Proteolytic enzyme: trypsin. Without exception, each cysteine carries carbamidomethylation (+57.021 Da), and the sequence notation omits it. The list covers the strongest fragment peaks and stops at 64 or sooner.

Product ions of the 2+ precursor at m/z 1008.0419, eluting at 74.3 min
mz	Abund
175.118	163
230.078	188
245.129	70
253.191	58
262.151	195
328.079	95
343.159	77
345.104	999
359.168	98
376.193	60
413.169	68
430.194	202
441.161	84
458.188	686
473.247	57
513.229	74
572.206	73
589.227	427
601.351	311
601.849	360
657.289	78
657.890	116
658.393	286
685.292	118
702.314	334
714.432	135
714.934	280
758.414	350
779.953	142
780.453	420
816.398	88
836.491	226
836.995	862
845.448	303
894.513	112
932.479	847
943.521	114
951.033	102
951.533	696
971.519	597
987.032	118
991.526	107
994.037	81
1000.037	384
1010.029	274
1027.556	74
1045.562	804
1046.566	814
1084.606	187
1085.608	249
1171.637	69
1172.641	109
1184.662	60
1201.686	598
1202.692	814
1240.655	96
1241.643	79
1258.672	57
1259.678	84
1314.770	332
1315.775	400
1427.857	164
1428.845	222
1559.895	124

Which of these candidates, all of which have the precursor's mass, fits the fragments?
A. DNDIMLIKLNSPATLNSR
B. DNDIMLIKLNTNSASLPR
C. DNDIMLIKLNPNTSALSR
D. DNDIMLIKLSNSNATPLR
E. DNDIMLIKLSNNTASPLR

Chosen: A (DNDIMLIKLNSPATLNSR). Ion matches (b and y): 10 for A, 7 for B, 8 for C, 7 for D and 7 for E.

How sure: strong, 90%
Peak labels: y(1) (175.118), b(2) (230.078), y(2) (262.151), b(3)-NH3 (328.079), internal-NDI (343.159), b(3) (345.104), y(3)-NH3 (359.168), y(3) (376.193), a(4) (430.194), b(4)-NH3 (441.161), b(4) (458.188), b(5)-NH3 (572.206), b(5) (589.227), b(6) (702.314), y(7) (758.414), y(8) (845.448)